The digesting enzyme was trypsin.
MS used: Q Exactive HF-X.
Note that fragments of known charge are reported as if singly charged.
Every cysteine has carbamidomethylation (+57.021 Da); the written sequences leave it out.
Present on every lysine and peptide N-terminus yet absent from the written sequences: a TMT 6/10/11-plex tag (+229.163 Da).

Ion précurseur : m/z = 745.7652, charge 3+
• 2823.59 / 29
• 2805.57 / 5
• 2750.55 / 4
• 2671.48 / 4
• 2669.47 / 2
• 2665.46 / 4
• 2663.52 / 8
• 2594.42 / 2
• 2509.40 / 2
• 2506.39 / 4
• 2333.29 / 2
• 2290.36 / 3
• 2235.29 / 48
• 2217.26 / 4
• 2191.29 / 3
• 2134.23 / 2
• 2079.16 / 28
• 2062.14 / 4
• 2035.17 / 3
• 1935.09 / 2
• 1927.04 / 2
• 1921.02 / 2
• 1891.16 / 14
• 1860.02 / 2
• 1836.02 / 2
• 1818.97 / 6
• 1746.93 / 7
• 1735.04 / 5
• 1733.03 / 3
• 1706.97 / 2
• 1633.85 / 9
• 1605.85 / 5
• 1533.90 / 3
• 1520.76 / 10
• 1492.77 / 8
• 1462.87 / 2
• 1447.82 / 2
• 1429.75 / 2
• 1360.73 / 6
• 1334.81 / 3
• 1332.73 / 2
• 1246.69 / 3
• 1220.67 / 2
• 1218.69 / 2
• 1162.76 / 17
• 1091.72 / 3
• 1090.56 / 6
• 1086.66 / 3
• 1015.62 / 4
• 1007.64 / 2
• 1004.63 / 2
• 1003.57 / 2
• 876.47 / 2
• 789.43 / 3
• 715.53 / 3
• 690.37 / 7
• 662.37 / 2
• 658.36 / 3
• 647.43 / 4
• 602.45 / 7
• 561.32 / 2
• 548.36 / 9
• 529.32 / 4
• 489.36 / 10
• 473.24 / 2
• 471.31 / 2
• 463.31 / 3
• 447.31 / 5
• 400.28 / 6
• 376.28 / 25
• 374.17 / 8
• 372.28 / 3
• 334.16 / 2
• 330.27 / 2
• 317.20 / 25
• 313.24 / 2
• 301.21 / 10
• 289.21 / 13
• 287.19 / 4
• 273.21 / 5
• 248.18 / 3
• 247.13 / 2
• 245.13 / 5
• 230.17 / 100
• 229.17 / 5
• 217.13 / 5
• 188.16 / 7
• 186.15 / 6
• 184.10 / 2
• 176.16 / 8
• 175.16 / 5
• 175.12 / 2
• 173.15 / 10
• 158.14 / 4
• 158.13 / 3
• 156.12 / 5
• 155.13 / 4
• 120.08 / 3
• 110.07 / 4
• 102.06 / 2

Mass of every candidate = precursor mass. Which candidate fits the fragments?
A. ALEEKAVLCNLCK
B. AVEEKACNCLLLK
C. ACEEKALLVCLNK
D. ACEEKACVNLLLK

It is B, AVEEKACNCLLLK.

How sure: secure, 99%
Fragment ions: {"102.06": "imm(E)", "230.17": "cleaved tag", "273.21": "a1", "301.21": "b1", "372.28": "a2", "376.28": "y1", "400.28": "b2", "489.36": "y2", "529.32": "b3", "602.45": "y3", "658.36": "b4", "715.53": "y4", "1015.62": "b5", "1086.66": "b6", "1218.69": "a7", "1220.67": "y8", "1246.69": "b7", "1332.73": "a8", "1360.73": "b8", "1492.77": "a9", "1520.76": "b9", "1605.85": "a10", "1633.85": "b10", "1706.97": "y10", "1746.93": "b11", "1836.02": "y11", "1860.02": "b12", "1935.09": "y12", "2235.29": "parent"}